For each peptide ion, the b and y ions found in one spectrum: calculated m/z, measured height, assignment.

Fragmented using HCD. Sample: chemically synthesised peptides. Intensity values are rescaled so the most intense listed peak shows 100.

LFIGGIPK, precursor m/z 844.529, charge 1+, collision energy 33
147.113 9 y1
244.166 100 y2
261.160 37 b2
357.250 6 y3
374.244 7 b3
414.271 6 y4
431.265 4 b4
471.293 14 y5
488.287 72 b5
584.377 11 y6
601.371 16 b6
731.445 2 y7

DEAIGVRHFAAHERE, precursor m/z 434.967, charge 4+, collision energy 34
148.060 13 y1
245.077 60 b2
285.635 35 y4²⁺
287.140 1 y7³⁺
304.162 14 y2
316.114 9 b3
321.154 15 y5²⁺
356.672 8 y6²⁺
384.860 3 y9³⁺
417.883 5 y10³⁺
430.206 12 y7²⁺
433.204 19 y3
436.890 64 y11³⁺
474.585 45 y12³⁺
498.264 31 y13³⁺
498.736 4 y8²⁺
570.263 21 y4
576.786 4 y9²⁺
626.321 5 y10²⁺
641.300 23 y5
654.831 100 y11²⁺
711.373 12 y12²⁺
712.337 15 y6
859.406 4 y7
996.465 3 y8

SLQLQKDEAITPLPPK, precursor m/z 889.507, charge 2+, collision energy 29
147.113 2 y1
201.123 5 b2
244.166 11 y2
329.182 21 b3
341.218 100 y3
442.266 7 b4
551.355 10 y5
570.325 5 b5
614.333 2 b11²⁺
652.403 12 y6
662.859 2 b12²⁺
725.419 4 y13²⁺
765.487 2 y7
789.448 11 y14²⁺
813.446 2 b7
836.524 6 y8
942.489 2 b8
965.567 5 y9
1013.526 5 b9
1080.594 12 y10
1126.610 7 b10
1208.688 13 y11
1227.658 7 b11
1336.747 9 y12
1437.795 18 b13
1449.831 7 y13

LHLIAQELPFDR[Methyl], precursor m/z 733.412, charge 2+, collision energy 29
189.135 21 y1
251.150 100 b2
364.234 89 b3
477.318 12 b4
548.283 23 y4
548.355 9 b5
661.367 8 y5
676.870 11 y11²⁺
790.409 10 y6
805.457 7 b7
918.468 30 y7
989.505 73 y8
1102.589 61 y9
1215.673 75 y10

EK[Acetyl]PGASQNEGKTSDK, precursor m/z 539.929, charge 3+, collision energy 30
147.113 2 y1
300.155 11 b2
525.267 2 b5
547.260 2 y10²⁺
582.778 1 y11²⁺
611.289 5 y12²⁺
635.336 7 y6
659.815 100 y13²⁺
764.378 2 y7
878.421 4 y8
1093.512 1 y10
1221.571 1 y12

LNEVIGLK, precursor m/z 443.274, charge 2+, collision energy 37
147.113 52 y1
228.134 27 b2
260.197 24 y2
317.218 100 y3
357.177 10 b3
430.302 83 y4
456.245 4 b4
529.371 23 y5
626.351 1 b6
658.413 21 y6
772.456 24 y7